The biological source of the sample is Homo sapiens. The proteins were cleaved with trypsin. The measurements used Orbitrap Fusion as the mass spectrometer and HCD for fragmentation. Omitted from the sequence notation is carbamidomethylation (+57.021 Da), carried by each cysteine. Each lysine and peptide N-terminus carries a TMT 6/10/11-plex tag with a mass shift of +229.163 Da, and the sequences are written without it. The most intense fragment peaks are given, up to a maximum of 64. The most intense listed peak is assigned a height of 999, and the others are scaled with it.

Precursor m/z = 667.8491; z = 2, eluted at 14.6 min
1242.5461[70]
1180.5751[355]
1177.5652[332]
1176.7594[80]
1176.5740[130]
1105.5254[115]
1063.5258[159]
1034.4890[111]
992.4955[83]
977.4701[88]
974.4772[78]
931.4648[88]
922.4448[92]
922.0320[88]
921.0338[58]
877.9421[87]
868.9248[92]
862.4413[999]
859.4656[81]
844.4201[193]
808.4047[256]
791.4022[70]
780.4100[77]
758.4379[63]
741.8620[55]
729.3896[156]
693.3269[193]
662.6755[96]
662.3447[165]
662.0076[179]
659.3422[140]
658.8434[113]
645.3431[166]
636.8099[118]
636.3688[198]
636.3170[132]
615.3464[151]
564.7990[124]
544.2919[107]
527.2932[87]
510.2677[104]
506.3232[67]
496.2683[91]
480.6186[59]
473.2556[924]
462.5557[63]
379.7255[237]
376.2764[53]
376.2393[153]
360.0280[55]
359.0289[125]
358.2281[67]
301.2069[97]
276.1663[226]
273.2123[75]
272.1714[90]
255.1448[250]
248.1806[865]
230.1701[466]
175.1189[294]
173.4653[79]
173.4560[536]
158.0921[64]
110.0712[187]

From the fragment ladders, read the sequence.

Precursor record: m/z 667.8491 | charge 2+ | neutral mass 1333.684 Da.

The y series is read from the C-terminus and starts from water plus a proton (19.018):
y1 175.1189: +156.1011 = R
y2 272.1714: +97.0525 = P
y? 527.2932: +255.1218 = a gap of unknown composition
y? 791.4022: +264.1090 = perhaps T + Y (order unknown)
y? 862.4413: +71.0391 = A
y? 977.4701: +115.0288 = possibly D
y? 1034.4890: +57.0189 = G
Subtract the last y ion from the whole peptide (MH+): 300.20 = A with the terminal +229.16

b ladder, read from the N-terminal end, beginning with a proton (1.007):
b1 301.2069: +300.1996 = A with the terminal +229.16
b2 358.2281: +57.0212 = G
b3 473.2556: +115.0275 = possibly D
b4 544.2919: +71.0363 = A
b5 645.3431: +101.0512 = T
b6 808.4047: +163.0616 = Y
b8 992.4955: +184.0908 = perhaps P + S (order unknown)
b9 1063.5258: +71.0303 = A
Subtract the last b ion from the whole peptide (MH+, less water): 253.15 = perhaps P + R (order unknown)

Combined: AG<gap 115.0275>ATY<gap 184.0908>APR. These steps give only the mass of each gap.

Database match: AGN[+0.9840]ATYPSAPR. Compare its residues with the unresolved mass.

115.0275 = N[+0.9840] (calculated 115.027)
184.0908 = PS (calculated 184.085)
Whole peptide: calculated 1333.683 Da, measured 1333.684.

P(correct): 99%
Ions assigned:
- y1 +R, 175.1189
- y2 +P, 272.1714
- y5 +PSA, 527.2932
- y7 +TY, 791.4022
- y8 +A, 862.4413
- y9 +N[+0.9840], 977.4701
- y10 +G, 1034.4890
- b1 +A, 301.2069
- b2 +G, 358.2281
- b3 +N[+0.9840], 473.2556
- b4 +A, 544.2919
- b5 +T, 645.3431
- b6 +Y, 808.4047
- b8 +PS, 992.4955
- b9 +A, 1063.5258
- y1-17, 158.0921
- y2-17, 255.1448
- y5-17, 510.2677
- b8-18, 974.4772
- a1, 273.2123
- a6, 780.4100
- parent-18^2, 658.8434
- cleaved tag, 230.1701
- parent-18^2 M+1, 659.3422